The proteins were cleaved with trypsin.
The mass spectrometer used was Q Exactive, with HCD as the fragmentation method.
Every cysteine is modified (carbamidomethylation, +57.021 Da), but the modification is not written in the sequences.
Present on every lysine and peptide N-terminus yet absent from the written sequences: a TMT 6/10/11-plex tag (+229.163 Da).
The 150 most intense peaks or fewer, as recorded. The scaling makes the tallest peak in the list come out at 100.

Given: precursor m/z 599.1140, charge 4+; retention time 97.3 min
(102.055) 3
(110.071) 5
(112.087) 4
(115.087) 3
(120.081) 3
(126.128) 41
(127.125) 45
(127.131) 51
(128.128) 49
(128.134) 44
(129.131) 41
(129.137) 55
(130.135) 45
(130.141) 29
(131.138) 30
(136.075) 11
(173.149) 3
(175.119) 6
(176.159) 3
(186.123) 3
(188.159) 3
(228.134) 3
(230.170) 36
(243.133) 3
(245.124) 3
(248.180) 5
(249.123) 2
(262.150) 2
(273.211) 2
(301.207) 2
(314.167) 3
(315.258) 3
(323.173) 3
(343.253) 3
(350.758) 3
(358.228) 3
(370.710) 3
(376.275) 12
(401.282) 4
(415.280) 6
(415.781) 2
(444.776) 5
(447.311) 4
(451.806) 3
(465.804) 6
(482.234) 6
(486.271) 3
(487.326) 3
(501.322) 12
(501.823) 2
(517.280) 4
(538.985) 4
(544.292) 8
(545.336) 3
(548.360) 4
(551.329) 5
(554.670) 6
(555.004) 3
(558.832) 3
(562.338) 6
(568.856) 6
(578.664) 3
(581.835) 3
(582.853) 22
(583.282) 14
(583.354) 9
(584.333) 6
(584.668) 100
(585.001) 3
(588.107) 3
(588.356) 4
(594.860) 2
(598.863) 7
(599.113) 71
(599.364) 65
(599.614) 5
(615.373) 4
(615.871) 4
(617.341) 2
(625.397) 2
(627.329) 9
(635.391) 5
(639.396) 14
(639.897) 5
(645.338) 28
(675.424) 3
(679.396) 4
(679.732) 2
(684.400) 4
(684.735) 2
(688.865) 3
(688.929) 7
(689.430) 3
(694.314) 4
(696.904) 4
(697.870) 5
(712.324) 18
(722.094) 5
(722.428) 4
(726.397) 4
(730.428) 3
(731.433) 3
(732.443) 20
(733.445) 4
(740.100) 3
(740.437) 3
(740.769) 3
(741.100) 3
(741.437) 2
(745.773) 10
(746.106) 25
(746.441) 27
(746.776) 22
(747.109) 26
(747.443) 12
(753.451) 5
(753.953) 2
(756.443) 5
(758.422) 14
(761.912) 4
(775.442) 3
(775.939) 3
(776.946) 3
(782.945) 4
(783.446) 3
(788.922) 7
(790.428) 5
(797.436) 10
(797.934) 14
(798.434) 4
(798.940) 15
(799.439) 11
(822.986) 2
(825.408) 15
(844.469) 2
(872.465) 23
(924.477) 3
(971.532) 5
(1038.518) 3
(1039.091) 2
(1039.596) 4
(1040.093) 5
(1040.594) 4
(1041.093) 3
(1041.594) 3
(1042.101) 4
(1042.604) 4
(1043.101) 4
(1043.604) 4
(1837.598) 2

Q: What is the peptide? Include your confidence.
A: LKETAYIVERPSTAK (very high)

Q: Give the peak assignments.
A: 376.28: y1; 447.31: y2; 548.36: y3; 635.39: y4; 732.44: y5; 444.78: y6(2+); 558.83: y8(2+); 615.37: y9(2+); 696.90: y10(2+); 782.95: y12(2+); 684.40: y14(3+); 343.25: b1; 350.76: b2(2+); 415.28: b3(2+); 465.80: b4(2+); 501.32: b5(2+); 582.85: b6(2+); 639.40: b7(2+); 688.93: b8(2+); 753.45: b9(2+); 554.67: b10(3+); 822.99: b10-NH3(2+); 315.26: a1; 594.86: p-NH3(4+); 599.11: p(4+); 588.36: int. KET; 102.06: E immonium; 112.09: R-NH3 immonium; 136.08: Y immonium; 230.17: cleaved tag; 126.13: reporter; 127.13: reporter; 127.13: reporter; 128.13: reporter; 128.13: reporter; 129.13: reporter; 129.14: reporter; 130.14: reporter; 130.14: reporter; 131.14: reporter; 415.78: b3(2+) M+1; 501.82: b5(2+) M+1; 555.00: b10(3+) M+1; 583.35: b6(2+) M+1; 599.36: p(4+) M+1; 599.61: p(4+) M+2; 615.87: y9(2+) M+1; 639.90: b7(2+) M+1; 684.74: y14(3+) M+1; 689.43: b8(2+) M+1; 733.45: y5 M+1; 753.95: b9(2+) M+1; 783.45: y12(2+) M+1
Probable second peptide in the scan: QGETLNVLETGYSR (3+, m/z 599.32): 175.12: y1; 262.15: y2; 482.23: y4; 544.29: b3; 583.28: y5; 645.34: b4; 712.32: y6; 758.42: b5; 825.41: y7; 872.47: b6; 924.48: y8; 971.53: b7; 1038.52: y9